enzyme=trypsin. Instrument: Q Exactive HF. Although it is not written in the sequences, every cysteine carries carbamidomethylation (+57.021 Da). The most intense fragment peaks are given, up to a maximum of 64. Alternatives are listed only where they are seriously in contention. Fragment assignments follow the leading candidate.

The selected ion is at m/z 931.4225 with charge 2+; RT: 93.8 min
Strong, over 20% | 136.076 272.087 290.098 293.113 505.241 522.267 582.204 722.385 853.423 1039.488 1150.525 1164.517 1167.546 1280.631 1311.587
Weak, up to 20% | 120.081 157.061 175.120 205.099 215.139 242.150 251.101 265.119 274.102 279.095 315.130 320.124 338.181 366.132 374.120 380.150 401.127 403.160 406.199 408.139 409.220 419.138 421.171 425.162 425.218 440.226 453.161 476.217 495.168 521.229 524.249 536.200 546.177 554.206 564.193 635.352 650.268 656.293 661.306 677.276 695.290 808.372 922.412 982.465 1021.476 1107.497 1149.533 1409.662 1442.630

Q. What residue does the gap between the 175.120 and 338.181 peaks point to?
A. Subtraction gives 163.061, which matches the residue mass of tyrosine (Y) (163.063).

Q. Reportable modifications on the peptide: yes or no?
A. No reportable modification.

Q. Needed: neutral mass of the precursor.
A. Evaluating 2 × (m/z − 1.00728) gives 1860.830 Da.

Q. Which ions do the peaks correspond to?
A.
- 1039.488: y9
- 522.267: y4
- 1167.546: y10
- 1280.631: y11
- 853.423: y7
- 290.098: b3
- 136.076: imm Y
- 293.113: YE internal
- 582.204: b5
- 722.385: y6
- 1150.525: y10-NH3
- 505.241: y4-NH3
- 272.087: b3-H2O
- 175.120: y1
- 408.139: DYE internal
- 251.101: SY internal
- 635.352: y5
- 1409.662: y12
- 564.193: b5-H2O
- 982.465: y8
- 1149.533: y10-H2O
- 453.161: b4
- 279.095: DY internal
- 554.206: a5
- 922.412: prec-H2O++
- 695.290: b6
- 265.119: YE-CO internal
- 495.168: SDYE internal
- 242.150: IQ internal
- 406.199: YEI internal
- 677.276: b6-H2O
- 157.061: b2-H2O
- 1021.476: y9-H2O
- 315.130: QGE internal
- 338.181: y2
- 425.218: y3
- 366.132: SDY internal

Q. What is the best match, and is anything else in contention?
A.
1. SSDYEIQGEMSLPSYR: secure, 99%
Likely co-fragmented peptide: FGDTMFGGQNFHDFSR, charge 2, m/z 931.90; its peaks: b2 205.099, b3 320.124, y3 409.220, b4 421.171, y4 524.249, y5 661.306, y6 808.372, y9 1107.497, y10 1164.517, y11 1311.587, y12 1442.630